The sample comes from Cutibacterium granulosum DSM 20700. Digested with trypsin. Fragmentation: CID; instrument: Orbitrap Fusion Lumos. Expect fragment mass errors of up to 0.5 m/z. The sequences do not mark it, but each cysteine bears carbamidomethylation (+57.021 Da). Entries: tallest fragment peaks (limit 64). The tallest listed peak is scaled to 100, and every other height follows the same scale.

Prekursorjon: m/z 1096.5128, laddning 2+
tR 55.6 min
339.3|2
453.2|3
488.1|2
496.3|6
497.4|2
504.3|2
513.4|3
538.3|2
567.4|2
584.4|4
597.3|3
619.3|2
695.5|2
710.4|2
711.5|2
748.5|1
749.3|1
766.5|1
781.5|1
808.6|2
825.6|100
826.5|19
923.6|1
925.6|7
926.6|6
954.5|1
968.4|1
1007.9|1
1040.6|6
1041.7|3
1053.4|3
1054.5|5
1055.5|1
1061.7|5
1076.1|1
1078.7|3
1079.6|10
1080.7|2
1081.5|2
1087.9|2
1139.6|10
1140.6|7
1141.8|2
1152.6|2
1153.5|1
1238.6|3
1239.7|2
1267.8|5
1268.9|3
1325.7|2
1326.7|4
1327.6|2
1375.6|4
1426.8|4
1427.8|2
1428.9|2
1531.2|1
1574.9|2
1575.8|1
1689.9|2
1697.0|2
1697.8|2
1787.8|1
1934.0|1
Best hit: MKEDDFTSVVDTNLTGTYR 99%
Molecular formula: C93H146N24O35S; Calculated monoisotopic mass: 2191.0103 Da; Precursor error: +0.3 ppm; Share of listed intensity explained: 25%; Bonds covered: 10 of 18; Order not fixed by the main ion series: M1-D5, T12-N13, G16-R19
What each peak is: y4 (496.3), y4 isotope (497.4), y5 (597.3), b5 (619.3), y6 (710.4), y8 (925.6), y9 (1040.6), y9 isotope (1041.7), b9 (1053.4), y10 (1139.6), y10 isotope (1140.6), b10 (1152.6), b10 isotope (1153.5), y11 (1238.6), b11 (1267.8), b11 isotope (1268.9), y12 (1325.7), y13 (1426.8), y13 isotope (1427.8)